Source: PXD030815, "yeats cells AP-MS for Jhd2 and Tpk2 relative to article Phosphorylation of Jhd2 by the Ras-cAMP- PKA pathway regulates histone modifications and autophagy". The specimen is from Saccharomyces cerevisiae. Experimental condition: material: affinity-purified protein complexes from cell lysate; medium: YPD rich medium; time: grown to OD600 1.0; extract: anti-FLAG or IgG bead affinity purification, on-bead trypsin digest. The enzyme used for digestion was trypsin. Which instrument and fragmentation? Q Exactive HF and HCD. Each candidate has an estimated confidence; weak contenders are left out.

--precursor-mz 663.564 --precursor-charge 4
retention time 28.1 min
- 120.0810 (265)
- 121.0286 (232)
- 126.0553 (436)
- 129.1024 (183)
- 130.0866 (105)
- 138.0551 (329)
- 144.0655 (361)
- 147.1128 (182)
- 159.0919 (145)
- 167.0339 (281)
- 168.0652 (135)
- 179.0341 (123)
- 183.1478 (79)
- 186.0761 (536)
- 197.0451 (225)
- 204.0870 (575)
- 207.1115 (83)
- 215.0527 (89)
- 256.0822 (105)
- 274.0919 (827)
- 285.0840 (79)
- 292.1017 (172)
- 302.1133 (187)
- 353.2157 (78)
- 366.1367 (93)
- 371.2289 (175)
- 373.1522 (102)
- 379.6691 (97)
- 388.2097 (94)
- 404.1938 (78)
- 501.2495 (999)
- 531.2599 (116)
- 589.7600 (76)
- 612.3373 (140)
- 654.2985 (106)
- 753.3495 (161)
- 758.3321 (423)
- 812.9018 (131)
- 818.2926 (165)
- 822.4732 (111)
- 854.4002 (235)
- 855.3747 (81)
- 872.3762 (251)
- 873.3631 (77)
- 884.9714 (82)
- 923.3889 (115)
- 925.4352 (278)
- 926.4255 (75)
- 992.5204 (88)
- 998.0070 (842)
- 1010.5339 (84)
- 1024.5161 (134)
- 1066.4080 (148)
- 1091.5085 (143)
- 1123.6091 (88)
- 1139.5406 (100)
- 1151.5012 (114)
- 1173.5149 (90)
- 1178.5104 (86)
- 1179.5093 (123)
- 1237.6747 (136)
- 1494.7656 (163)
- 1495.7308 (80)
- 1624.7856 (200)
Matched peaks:
147.1128 → y1+ +K
404.1938 → y3+ +PC[+57.0215]
501.2495 → y4+ +P
758.3321 → y6+ +PC[+57.0215]
379.6691 → y6++
872.3762 → y7+ +N
1624.7856 → y15+
812.9018 → y15++
371.2289 → b3+ +KLE
612.3373 → b6+ +PSG
822.4732 → b8+ +PI
1237.6747 → b12+
1494.7656 → b14+ +PC[+57.0215]
129.1024 → y1-H2O+
130.0866 → y1-NH3+
925.4352 → y17-NH3++
353.2157 → b3-H2O+
138.0551 → HexNAc fragment
144.0655 → HexNAc fragment
168.0652 → HexNAc-2H2O
186.0761 → HexNAc-H2O
204.0870 → HexNAc
274.0919 → NeuAc-H2O
292.1017 → NeuAc
366.1367 → HexHexNAc
998.0070 → Y0++
Putative IDs:
1. KLEPSGPISTINPC[+57.0215]PPC[+57.0215]K, carrying O-linked sugar of composition HexNAc1Hex1NeuAc1 (+656.228 Da) at an undetermined site (confidence 90%)
Precursor neutral mass: 2650.227 Da